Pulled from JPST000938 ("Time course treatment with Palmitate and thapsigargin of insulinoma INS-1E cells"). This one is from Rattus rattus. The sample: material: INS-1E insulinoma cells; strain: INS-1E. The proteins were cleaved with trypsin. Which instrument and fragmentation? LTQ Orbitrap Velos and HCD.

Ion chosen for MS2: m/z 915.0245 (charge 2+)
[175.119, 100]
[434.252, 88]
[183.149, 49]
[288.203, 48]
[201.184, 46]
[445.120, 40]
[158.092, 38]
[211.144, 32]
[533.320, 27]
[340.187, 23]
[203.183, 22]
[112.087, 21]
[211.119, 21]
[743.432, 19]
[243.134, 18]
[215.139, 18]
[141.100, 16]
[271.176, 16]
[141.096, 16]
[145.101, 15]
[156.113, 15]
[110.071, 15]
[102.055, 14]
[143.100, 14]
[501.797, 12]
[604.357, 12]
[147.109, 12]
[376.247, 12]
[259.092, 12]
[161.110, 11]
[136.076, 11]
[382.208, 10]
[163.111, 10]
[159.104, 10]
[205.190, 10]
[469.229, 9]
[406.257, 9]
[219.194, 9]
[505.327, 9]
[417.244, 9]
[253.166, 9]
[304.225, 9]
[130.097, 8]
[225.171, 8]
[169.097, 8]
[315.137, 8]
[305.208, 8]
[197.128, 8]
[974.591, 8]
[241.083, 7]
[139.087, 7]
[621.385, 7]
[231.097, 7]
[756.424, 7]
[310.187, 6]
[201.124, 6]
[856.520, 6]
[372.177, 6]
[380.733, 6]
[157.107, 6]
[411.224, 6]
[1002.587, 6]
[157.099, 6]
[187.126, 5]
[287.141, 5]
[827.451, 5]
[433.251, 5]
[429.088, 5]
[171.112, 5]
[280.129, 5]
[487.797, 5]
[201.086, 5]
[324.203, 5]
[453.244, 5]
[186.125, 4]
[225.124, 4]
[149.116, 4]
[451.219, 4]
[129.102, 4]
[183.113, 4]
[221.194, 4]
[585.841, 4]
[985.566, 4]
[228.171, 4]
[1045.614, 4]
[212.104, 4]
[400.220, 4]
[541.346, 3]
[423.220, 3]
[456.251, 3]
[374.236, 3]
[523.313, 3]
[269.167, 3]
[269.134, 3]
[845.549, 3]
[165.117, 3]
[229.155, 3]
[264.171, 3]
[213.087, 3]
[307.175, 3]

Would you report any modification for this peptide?
Yes. To report: an iTRAQ 8-plex tag on the N-terminus.

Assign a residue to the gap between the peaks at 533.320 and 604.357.
The separation is 71.037, consistent with alanine (A) at residue mass 71.037.

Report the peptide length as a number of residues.
It contains 13 residues.

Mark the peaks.
102.055  imm E
112.087  imm R-NH3
157.107  y1-H2O
158.092  y1-NH3
175.119  y1
271.176  y2-NH3
288.203  y2
305.208  cleaved tag
340.187  int. PLE
372.177  int. LEE
400.220  y3-NH3
406.257  a1
411.224  int. LEAP
417.244  y3
434.252  b1
469.229  int. PLEE
501.797  b6^2
505.327  a2
533.320  b2
585.841  b8^2
604.357  b3
743.432  b4-NH3
756.424  y6
827.451  y7
856.520  b5-NH3
974.591  a6
985.566  b6-NH3
1002.587  b6

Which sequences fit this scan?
{"[iTRAQ8plex]-EVARLEAPLEELR": "firm, 99%"}

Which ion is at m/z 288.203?
The peak at m/z 288.203 is y2: the last 2 residues (LR), charge 1+.